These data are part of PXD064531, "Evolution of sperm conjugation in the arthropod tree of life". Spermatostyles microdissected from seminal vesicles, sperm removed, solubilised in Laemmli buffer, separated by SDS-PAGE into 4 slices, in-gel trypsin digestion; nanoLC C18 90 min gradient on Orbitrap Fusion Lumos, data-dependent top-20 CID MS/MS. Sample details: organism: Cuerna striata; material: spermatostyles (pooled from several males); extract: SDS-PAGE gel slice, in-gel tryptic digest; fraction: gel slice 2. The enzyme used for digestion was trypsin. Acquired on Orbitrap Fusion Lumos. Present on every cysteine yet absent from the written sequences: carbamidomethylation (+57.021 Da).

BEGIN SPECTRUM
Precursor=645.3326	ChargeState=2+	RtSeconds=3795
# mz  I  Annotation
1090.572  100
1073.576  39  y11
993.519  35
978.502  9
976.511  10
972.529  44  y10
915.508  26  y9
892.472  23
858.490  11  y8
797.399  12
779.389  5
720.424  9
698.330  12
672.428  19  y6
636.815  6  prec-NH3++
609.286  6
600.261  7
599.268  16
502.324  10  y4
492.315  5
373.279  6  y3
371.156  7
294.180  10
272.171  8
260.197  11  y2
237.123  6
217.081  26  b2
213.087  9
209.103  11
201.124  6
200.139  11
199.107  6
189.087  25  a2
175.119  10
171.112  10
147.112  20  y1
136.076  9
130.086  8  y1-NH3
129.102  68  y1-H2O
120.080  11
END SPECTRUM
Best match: SETGGGEGIEILK (almost certain)
Modifications: none | Calculated mass: 1288.6511 Da | Mass error: -0.3 ppm | Intensity explained: 47% | Precursor neutral mass: 1288.651 Da | Residues the ladder does not order: S1-E2, G6-E7, G8-I9